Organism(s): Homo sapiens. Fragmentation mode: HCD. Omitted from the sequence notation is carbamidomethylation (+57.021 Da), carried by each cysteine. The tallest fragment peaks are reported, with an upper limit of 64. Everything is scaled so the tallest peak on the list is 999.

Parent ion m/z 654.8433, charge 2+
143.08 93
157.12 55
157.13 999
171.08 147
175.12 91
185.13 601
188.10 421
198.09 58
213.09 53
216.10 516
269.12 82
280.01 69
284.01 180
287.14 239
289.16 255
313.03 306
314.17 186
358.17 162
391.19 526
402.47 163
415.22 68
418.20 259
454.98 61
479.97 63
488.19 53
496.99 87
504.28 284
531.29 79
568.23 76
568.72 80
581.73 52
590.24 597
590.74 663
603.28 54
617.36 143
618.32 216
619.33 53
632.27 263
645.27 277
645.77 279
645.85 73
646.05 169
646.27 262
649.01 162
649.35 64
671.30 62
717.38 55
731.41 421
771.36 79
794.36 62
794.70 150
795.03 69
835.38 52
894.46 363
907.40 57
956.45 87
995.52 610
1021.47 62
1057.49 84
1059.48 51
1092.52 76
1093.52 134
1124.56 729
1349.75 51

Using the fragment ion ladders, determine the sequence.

A neutral mass of 1307.672 Da follows from the precursor at m/z 654.8433 with charge 2+.

From the C-terminus, the y series, with water plus one proton (19.018) as its origin:
y1 175.12: +156.10 = R
y3 391.19: +216.07 = possibly D + T, or E + S (order not shown)
y4 504.28: +113.09 = L/I
y5 617.36: +113.08 = L/I
y6 731.41: +114.05 = N
y7 894.46: +163.05 = Y
y8 995.52: +101.06 = T
y9 1124.56: +129.04 = E
The gap from the last y ion to the whole peptide (MH+) is 184.12, which corresponds to possibly A + L/I (order not shown)

Here is the b series, read from the N-terminus and starting from a proton (1.007):
b2 185.13: +184.12 = possibly A + L/I (order not shown)
b3 314.17: +129.04 = E
b4 415.22: +101.05 = T

From these steps alone: [184.12]ETYNLL[216.07]R. L stands for leucine or isoleucine, which have the same mass.

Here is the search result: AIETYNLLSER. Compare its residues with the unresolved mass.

AI accounts for the 184.12 gap (calc. 184.121).
SE accounts for the 216.07 gap (calc. 216.075).
The peptide's calculated mass is 1307.672 Da.

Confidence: 0.99
Identified fragments: 175.12 is y1; 391.19 is y3; 504.28 is y4; 617.36 is y5; 731.41 is y6; 894.46 is y7; 995.52 is y8; 1124.56 is y9; 185.13 is b2; 314.17 is b3; 415.22 is b4; 287.14 is y2-NH3; 157.13 is a2